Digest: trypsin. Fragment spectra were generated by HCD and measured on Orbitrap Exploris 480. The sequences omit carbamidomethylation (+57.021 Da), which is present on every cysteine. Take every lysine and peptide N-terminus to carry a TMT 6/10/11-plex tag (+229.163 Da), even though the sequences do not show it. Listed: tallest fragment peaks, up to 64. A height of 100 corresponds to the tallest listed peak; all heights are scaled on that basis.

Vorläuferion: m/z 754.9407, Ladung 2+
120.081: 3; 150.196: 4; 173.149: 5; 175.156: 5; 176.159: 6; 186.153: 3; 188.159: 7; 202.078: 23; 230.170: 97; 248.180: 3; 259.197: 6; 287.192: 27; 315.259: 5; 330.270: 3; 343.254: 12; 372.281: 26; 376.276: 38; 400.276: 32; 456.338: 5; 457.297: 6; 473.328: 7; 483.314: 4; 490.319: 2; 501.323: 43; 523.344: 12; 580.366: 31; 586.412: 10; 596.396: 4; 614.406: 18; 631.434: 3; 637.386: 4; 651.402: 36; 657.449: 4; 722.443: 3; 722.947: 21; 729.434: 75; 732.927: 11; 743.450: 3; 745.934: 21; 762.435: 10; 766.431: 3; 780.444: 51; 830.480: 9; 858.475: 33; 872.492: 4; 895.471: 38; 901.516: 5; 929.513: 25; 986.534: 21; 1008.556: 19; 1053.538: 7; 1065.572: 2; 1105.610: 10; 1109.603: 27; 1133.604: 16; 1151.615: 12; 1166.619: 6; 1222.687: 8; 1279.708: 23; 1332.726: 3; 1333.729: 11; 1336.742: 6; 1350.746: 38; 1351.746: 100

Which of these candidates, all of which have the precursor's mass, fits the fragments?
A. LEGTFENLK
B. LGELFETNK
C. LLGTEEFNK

Candidate C.

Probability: 99%
Fragment annotation:
y1: 376.28
y2: 490.32
y3: 637.39
y4: 766.43
y5: 895.47
y7: 1053.54
y8: 1166.62
b1: 343.25
b2: 456.34
b4: 614.41
b5: 743.45
b6: 872.49
b8: 1133.60
b4-H2O: 596.40
a1: 315.26
a4: 586.41
a8: 1105.61
prec-H2O++: 745.93
imm(F): 120.08
cleaved tag: 230.17